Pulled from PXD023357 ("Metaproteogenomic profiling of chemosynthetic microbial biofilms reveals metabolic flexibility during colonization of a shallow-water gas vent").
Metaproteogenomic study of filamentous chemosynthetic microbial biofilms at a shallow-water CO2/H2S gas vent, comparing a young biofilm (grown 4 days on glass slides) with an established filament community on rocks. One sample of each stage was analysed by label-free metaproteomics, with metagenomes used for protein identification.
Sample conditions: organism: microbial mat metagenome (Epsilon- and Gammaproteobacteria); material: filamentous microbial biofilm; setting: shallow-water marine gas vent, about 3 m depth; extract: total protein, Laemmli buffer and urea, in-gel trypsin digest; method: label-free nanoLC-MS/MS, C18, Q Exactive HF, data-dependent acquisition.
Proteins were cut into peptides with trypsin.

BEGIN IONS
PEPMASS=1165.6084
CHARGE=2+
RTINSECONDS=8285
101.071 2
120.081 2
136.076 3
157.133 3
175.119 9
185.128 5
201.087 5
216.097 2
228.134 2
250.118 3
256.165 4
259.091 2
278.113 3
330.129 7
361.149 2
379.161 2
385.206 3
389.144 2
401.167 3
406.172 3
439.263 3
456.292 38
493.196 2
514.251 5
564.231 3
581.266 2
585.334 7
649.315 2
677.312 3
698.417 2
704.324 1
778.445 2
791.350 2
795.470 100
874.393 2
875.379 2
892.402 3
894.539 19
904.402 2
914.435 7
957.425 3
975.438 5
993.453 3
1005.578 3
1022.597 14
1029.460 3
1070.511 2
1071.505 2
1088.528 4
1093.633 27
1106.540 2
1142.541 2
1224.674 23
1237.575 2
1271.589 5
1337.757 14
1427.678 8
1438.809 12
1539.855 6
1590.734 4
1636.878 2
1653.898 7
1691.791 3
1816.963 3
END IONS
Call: AIAEEYNTTLMAQVPIEPAIR 0.99
Molecular formula: C103H168N26O33S
Calculated monoisotopic mass: 2329.1988 Da
Precursor error: +1.5 ppm
Stretches of unproven order: A1-I2, P18-I20
Labelled peaks: Q immonium at 101.071, Y immonium at 136.076, a2 at 157.133, y1 at 175.119, b2 at 185.128, internal AE at 201.087, internal NT at 216.097, internal QV at 228.134, internal YN-CO at 250.118, b3 at 256.165, internal EE at 259.091, internal YN at 278.113, internal AEE at 330.129, internal YNT-H2O at 361.149, internal YNT at 379.161, b4 at 385.206, y4-NH3 at 439.263, y4 at 456.292, b5 at 514.251, y5 at 585.334, a6 at 649.315, b6 at 677.312, y6 at 698.417, y7-NH3 at 778.445, b7 at 791.350, y7 at 795.470, b8-H2O at 874.393, b8-NH3 at 875.379, b8 at 892.402, y8 at 894.539, b9-H2O at 975.438, b9 at 993.453, y9-NH3 at 1005.578, y9 at 1022.597, b10-H2O at 1088.528, y10 at 1093.633, b10 at 1106.540, y11 at 1224.674, b11 at 1237.575, y12 at 1337.757, y13 at 1438.809, y14 at 1539.855, y15-NH3 at 1636.878, y15 at 1653.898, y16 at 1816.963